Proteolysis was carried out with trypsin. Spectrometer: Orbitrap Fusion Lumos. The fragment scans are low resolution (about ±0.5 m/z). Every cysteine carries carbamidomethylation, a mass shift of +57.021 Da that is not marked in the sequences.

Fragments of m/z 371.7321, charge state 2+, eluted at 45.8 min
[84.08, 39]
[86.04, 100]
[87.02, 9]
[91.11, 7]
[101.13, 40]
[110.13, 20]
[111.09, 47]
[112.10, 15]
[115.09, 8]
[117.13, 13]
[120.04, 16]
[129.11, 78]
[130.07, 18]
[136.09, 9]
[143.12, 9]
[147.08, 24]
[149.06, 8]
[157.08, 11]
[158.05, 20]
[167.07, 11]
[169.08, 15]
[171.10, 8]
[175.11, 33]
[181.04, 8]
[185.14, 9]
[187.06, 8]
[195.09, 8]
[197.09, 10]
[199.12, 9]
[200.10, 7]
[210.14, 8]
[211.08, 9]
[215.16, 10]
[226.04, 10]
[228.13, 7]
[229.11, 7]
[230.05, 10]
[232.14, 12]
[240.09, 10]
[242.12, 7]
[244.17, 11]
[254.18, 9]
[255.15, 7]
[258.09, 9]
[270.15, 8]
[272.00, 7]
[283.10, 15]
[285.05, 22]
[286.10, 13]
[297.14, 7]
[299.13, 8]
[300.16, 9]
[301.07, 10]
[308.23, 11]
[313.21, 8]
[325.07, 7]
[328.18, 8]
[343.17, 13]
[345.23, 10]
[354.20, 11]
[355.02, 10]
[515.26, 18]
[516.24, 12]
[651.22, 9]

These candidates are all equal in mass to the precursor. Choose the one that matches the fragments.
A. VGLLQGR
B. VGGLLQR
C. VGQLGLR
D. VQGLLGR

Choice D (VQGLLGR). Matched b and y ion counts: 4 for A, 2 for B, 5 for C and 8 for D.

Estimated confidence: strong
Interpreted peaks: 86.04 -> imm(L/I) | 157.08 -> y1-H2O | 158.05 -> y1-NH3 | 175.11 -> y1 | 210.14 -> b2-H2O | 211.08 -> b2-NH3 | 228.13 -> b2 | 232.14 -> y2 | 285.05 -> b3 | 328.18 -> y3-NH3 | 345.23 -> y3 | 515.26 -> y5